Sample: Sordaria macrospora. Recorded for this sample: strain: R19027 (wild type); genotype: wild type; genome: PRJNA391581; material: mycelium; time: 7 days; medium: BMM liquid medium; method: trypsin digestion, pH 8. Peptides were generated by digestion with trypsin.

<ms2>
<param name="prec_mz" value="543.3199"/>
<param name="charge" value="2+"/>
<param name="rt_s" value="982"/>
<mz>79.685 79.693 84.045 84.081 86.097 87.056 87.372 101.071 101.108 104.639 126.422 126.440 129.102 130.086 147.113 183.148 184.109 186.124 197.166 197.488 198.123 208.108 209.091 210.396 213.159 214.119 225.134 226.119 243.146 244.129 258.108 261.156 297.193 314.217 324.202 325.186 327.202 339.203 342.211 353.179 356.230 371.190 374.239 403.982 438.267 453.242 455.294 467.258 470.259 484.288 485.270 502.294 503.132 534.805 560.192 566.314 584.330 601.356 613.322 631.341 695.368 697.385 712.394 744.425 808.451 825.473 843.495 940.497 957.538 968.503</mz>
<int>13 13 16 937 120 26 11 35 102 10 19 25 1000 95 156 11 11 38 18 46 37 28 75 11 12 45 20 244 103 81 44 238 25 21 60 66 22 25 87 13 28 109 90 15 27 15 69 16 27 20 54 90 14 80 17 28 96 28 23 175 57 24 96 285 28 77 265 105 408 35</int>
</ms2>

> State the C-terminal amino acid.
It is lysine (K).

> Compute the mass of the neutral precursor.
Mass (neutral) 1084.625 Da, computed as (m/z − 1.00728) × 2.

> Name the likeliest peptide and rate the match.
KNVLEQLNK - confident

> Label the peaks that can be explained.
* 84.045 = E-H2O immonium
* 84.081 = K-NH3 immonium
* 86.097 = L/I immonium
* 87.056 = N immonium
* 101.071 = Q immonium
* 101.108 = a1
* 129.102 = y1-H2O
* 130.086 = y1-NH3
* 147.113 = y1
* 186.124 = NV-CO internal
* 213.159 = VL internal
* 214.119 = NV internal
* 225.134 = b2-H2O
* 226.119 = b2-NH3
* 243.146 = b2
* 244.129 = y2-NH3
* 258.108 = EQ internal
* 261.156 = y2
* 314.217 = a3
* 324.202 = b3-H2O
* 325.186 = b3-NH3
* 327.202 = NVL internal
* 342.211 = b3
* 353.179 = LEQ-H2O internal
* 356.230 = y3-H2O
* 371.190 = LEQ internal
* 374.239 = y3
* 438.267 = b4-NH3
* 455.294 = b4
* 470.259 = b8²⁺
* 484.288 = y4-H2O
* 485.270 = y4-NH3
* 502.294 = y4
* 534.805 = precursor-NH3²⁺
* 584.330 = b5
* 613.322 = y5-H2O
* 631.341 = y5
* 695.368 = b6-NH3
* 712.394 = b6
* 744.425 = y6
* 808.451 = b7-NH3
* 825.473 = b7
* 843.495 = y7
* 940.497 = y8-NH3
* 957.538 = y8

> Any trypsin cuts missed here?
1 skipped, after K1.

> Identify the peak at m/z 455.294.
m/z: 455.294 | Ion: b4 | Description: the first 4 residues (KNVL), charge 1+

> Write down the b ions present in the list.
b2, b3, b4, b5, b6, b7 and b8.

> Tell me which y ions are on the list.
y1, y2, y3, y4, y5, y6, y7 and y8.